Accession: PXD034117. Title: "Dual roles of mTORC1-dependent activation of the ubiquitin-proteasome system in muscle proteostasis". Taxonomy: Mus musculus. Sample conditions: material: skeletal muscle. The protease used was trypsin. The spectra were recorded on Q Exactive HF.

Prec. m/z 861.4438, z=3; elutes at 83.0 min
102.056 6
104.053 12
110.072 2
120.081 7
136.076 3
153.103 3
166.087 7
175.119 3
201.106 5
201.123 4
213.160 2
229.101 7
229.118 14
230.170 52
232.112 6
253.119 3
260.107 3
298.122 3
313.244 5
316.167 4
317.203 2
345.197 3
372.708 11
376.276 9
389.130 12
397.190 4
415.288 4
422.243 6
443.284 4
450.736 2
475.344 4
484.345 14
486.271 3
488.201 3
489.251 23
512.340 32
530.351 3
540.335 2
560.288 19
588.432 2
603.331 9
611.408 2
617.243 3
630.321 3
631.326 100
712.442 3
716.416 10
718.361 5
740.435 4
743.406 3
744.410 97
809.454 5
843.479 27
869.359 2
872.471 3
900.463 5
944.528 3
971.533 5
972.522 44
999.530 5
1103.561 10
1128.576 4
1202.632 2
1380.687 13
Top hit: (tmt)-SGDAAIVEMVPGK(tmt)PMC(cam)VESF (confident, 99%)
PTMs: a TMT 6/10/11-plex tag on the N-terminus, a TMT 6/10/11-plex tag on K13 and carbamidomethylation on C16 | Elemental formula: C107[13C]8H186N24[15N]2O34S3 | Calculated mass: 2581.2996 Da | Error: +3.9 ppm | Intensity explained: 82% | Bond coverage: 13 of 19 | From protein: Elongation factor 1-alpha 2 (Eef1a2, P62631) | Position in protein: 396-415 | Neutral mass: 2581.310 Da | Order not shown by the fragments: G2-D3, P11-K13, P14-M15, C16-E18
Assigned peaks:
102.056 6 imm E
104.053 12 imm M
110.072 2 unassigned
120.081 7 imm F
136.076 3 unassigned
153.103 3 unassigned
166.087 7 y1
175.119 3 unassigned
201.106 5 internal PM-CO
201.123 4 internal VE-CO
213.160 2 internal IV
229.101 7 internal PM
229.118 14 internal VE
230.170 52 tag ion
232.112 6 internal C(cam)V-CO
253.119 3 y2
260.107 3 internal C(cam)V
298.122 3 unassigned
313.244 5 unassigned
316.167 4 unassigned
317.203 2 b1
345.197 3 unassigned
372.708 11 unassigned
376.276 9 unassigned
389.130 12 internal PMC(cam)
397.190 4 unassigned
415.288 4 internal GK(tmt)
422.243 6 unassigned
443.284 4 unassigned
450.736 2 unassigned
475.344 4 unassigned
484.345 14 unassigned
486.271 3 unassigned
488.201 3 internal PMC(cam)V
489.251 23 b3
512.340 32 internal PGK(tmt)
530.351 3 unassigned
540.335 2 unassigned
560.288 19 b4
588.432 2 unassigned
603.331 9 a5
611.408 2 internal VPGK(tmt)
617.243 3 internal PMC(cam)VE
630.321 3 unassigned
631.326 100 b5
712.442 3 unassigned
716.416 10 a6
718.361 5 unassigned
740.435 4 internal PGK(tmt)PM
743.406 3 unassigned
744.410 97 b6
809.454 5 unassigned
843.479 27 b7
869.359 2 y7
872.471 3 unassigned
900.463 5 internal PGK(tmt)PMC(cam)
944.528 3 a8
971.533 5 b15²⁺
972.522 44 b8
999.530 5 unassigned
1103.561 10 b9
1128.576 4 unassigned
1202.632 2 b10
1380.687 13 y10